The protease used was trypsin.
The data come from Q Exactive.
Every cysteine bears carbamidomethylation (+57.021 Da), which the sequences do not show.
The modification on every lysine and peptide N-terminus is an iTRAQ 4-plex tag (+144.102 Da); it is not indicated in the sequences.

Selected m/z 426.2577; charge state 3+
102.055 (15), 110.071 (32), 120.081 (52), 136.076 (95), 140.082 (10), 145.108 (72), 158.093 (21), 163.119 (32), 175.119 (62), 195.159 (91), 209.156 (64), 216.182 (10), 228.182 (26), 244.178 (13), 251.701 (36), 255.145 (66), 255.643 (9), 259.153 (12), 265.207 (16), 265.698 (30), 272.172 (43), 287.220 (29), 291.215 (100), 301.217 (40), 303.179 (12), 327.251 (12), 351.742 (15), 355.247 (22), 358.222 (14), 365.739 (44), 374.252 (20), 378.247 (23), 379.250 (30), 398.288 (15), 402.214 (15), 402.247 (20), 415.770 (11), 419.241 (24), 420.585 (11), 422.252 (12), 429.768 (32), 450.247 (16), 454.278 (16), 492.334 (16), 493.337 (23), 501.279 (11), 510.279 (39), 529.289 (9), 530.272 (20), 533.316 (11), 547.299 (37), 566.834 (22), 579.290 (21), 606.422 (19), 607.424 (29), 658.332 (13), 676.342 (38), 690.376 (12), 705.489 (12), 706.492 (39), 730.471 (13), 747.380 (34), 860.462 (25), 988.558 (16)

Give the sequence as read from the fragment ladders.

Precursor (3+) at m/z 426.2577: neutral mass 1275.751 Da.

y series (read from the C-terminus; start 19.018, water plus a proton):
y1 175.119: +156.101 = R
y2 272.172: +97.053 = P
y3 419.241: +147.069 = F
y4 547.299: +128.058 = Q
y5 676.342: +129.043 = E
y6 747.380: +71.038 = A
y7 860.462: +113.082 = L/I
Beyond the last y ion, up to the whole peptide (MH+): 416.30 = K(+144.10) with the terminal +144.10

The assignment is KLAEQFPR, and calculation gives its mass as 1275.754 Da. Caveat: nothing in these steps tells L from I.

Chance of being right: 99%
What each peak is:
102.055 → E immonium
120.081 → F immonium
145.108 → cleaved tag
158.093 → y1-NH3
175.119 → y1
209.156 → b1^2
255.145 → y2-NH3
265.698 → b2^2
272.172 → y2
301.217 → b3^2
365.739 → b4^2
402.214 → y3-NH3
419.241 → y3
420.585 → parent-NH3^3
429.768 → b5^2
529.289 → y4-H2O
530.272 → y4-NH3
547.299 → y4
658.332 → y5-H2O
676.342 → y5
730.471 → b4
747.380 → y6
860.462 → y7